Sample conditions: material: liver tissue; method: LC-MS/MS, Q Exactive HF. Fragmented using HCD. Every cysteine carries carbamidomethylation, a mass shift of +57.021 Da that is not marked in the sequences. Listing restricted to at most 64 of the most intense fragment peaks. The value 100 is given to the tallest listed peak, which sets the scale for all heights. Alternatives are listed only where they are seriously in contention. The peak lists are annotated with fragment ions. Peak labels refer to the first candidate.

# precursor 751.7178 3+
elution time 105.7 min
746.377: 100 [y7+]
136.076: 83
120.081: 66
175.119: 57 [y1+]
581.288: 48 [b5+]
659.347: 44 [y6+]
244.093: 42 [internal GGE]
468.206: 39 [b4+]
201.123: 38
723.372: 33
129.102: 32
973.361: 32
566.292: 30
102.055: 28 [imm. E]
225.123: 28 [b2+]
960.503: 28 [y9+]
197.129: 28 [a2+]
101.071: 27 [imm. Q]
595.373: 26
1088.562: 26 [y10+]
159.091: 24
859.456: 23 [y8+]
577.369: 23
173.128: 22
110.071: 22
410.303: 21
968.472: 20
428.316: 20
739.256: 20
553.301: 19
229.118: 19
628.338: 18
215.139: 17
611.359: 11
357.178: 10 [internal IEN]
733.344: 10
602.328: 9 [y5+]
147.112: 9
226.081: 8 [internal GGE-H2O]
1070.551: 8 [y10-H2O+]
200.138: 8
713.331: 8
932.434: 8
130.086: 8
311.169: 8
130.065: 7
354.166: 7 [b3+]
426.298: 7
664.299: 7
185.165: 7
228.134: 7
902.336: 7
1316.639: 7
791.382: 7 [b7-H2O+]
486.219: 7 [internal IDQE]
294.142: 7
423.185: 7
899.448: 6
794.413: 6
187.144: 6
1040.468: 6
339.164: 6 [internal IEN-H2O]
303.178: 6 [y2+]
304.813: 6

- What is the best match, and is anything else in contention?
  [Gln->pyro-Glu]-QIENIIDQEVQTLSGGELQR
Reliability: near certain

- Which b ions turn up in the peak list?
  b2, b3, b4 and b5.

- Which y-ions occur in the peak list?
  y1, y2, y5, y6, y7, y8, y9 and y10.